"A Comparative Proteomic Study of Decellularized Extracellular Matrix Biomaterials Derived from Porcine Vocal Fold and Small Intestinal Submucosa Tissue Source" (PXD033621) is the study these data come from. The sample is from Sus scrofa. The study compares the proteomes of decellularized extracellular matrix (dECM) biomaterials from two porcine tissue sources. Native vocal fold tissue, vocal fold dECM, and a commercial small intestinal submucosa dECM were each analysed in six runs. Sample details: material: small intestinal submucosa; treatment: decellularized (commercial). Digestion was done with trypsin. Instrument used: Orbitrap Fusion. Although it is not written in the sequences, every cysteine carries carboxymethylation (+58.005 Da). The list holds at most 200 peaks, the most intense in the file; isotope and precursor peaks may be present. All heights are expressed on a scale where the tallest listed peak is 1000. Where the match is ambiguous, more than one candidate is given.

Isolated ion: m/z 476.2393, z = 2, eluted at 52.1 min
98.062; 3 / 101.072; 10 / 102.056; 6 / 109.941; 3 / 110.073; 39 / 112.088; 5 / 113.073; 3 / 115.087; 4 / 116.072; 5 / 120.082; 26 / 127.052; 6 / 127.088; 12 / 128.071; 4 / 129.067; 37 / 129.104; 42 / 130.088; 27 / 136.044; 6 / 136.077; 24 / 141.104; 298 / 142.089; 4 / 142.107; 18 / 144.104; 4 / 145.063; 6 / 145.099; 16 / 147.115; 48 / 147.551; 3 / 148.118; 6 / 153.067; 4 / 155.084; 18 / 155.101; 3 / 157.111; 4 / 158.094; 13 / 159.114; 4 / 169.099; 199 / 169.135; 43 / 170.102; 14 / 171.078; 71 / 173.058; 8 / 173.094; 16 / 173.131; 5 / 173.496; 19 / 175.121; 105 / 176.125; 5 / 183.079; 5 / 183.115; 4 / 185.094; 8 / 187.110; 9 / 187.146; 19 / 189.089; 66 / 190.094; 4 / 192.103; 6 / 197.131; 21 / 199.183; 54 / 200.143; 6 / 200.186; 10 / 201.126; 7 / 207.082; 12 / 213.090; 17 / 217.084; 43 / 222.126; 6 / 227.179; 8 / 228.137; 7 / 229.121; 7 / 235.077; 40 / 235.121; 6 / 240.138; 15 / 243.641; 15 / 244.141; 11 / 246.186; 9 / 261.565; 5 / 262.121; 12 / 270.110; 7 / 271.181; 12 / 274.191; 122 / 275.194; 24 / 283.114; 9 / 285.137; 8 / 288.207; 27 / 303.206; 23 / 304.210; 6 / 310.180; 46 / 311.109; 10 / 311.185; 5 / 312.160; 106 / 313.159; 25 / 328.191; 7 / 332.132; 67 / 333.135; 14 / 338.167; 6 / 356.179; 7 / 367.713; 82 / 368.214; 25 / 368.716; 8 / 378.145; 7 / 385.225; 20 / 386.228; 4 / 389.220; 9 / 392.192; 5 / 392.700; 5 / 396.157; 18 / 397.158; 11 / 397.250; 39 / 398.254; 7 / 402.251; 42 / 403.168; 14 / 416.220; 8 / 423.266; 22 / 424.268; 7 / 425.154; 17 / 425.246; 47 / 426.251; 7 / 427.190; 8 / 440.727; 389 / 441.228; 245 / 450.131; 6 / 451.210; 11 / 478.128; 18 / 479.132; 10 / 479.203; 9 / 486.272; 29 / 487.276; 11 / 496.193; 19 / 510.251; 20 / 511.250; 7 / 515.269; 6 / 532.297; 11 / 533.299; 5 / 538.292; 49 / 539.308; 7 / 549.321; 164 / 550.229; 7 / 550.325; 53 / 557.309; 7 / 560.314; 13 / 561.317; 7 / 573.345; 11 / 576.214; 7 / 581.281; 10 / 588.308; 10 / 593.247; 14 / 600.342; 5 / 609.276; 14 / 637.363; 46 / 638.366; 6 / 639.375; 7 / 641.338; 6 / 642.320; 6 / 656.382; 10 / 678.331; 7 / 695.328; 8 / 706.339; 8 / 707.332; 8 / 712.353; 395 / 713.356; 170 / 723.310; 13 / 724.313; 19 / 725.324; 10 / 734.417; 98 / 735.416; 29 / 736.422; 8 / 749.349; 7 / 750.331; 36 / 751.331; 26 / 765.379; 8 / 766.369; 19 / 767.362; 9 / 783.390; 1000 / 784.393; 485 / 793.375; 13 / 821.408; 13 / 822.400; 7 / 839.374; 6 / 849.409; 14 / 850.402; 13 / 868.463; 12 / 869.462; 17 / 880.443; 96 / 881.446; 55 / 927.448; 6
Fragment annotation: {"175.121": "y1", "288.207": "y2", "402.251": "y3", "549.321": "y4", "712.353": "y5", "783.390": "y6", "880.443": "y7", "440.727": "y7^2", "169.099": "b2", "240.138": "b3", "403.168": "b4", "157.111": "y1-H2O", "158.094": "y1-NH3", "271.181": "y2-NH3", "385.225": "y3-NH3", "532.297": "y4-NH3", "695.328": "y5-NH3", "766.369": "y6-NH3", "222.126": "b3-H2O", "141.104": "a2", "200.143": "int(NI-CO)", "207.082": "int(AM[Dioxidation]-CO)", "228.137": "int(NI)", "235.077": "int(AM[Dioxidation])", "262.121": "int(FN)", "283.114": "int(M[Dioxidation]F-CO)", "311.109": "int(M[Dioxidation]F)", "332.132": "int(PAM[Dioxidation])", "425.154": "int(M[Dioxidation]FN)", "479.203": "int(PAM[Dioxidation]F)", "496.193": "int(AM[Dioxidation]FN)", "593.247": "int(PAM[Dioxidation]FN)", "112.088": "imm(R-NH3)", "120.082": "imm(F)", "142.107": "a2 M+1", "170.102": "b2 M+1", "176.125": "y1 M+1", "333.135": "int(PAM[Dioxidation]) M+1", "386.228": "y3-NH3 M+1", "441.228": "y7^2 M+1", "533.299": "y4-NH3 M+1", "550.325": "y4 M+1", "713.356": "y5 M+1", "784.393": "y6 M+1", "881.446": "y7 M+1"}
Potential peptides: {"APAM[Dioxidation]FNIR": 0.90}
Modifications: dioxidation on M4
Monoisotopic mass: 950.4644 Da
Mass error: -0.4 ppm
Backbone bonds with an ion: 7 of 7